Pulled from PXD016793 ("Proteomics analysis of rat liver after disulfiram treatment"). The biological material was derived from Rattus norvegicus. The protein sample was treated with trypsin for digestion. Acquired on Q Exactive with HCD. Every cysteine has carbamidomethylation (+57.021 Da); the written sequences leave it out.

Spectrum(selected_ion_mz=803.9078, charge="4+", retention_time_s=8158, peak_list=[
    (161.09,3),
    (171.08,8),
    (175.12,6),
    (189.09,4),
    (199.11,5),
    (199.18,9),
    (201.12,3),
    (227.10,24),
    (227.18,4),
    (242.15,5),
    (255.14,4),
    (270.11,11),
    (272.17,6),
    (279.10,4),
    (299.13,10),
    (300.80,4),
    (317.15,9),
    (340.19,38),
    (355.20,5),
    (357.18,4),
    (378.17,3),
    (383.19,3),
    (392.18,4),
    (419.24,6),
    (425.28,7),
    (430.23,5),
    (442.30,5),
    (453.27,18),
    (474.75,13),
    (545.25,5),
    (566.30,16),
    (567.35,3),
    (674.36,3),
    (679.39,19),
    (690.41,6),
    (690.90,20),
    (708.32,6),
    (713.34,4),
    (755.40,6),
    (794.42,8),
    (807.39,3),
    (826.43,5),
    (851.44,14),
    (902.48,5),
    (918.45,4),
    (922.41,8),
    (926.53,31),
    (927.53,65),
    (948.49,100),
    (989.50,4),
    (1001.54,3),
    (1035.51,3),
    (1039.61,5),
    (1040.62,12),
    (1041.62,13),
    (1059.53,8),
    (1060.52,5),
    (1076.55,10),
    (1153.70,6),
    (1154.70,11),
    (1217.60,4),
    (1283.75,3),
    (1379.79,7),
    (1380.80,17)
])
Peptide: STQLDYVDLYIIHFPM[+15.9949]ALQPGDIFFPR, probability 99%
Modifications: oxidation on M16
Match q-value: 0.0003
Source protein: 3-alpha-hydroxysteroid dehydrogenase (Akr1c9, P23457)
Residues: 105-131
Taxon: Rattus norvegicus
Neutral mass: 3211.602 Da
Peak annotations:
* 175.12 = y1
* 272.17 = y2
* 419.24 = y3
* 566.30 = y4
* 679.39 = y5
* 794.42 = y6
* 851.44 = y7
* 948.49 = y8
* 474.75 = y8++
* 1076.55 = y9
* 189.09 = b2
* 317.15 = b3
* 430.23 = b4
* 545.25 = b5
* 708.32 = b6
* 807.39 = b7
* 922.41 = b8
* 255.14 = y2-NH3
* 1059.53 = y9-NH3
* 171.08 = b2-H2O
* 299.13 = b3-H2O
* 1060.52 = b18-NH3++
* 161.09 = a2
* 199.18 = int(II-CO)
* 227.18 = int(II)
* 242.15 = int(QL)
* 270.11 = int(PGD)
* 279.10 = int(DY)
* 357.18 = int(QLD)
* 378.17 = int(DYV)
* 383.19 = int(PGDI)
* 392.18 = int(LDY)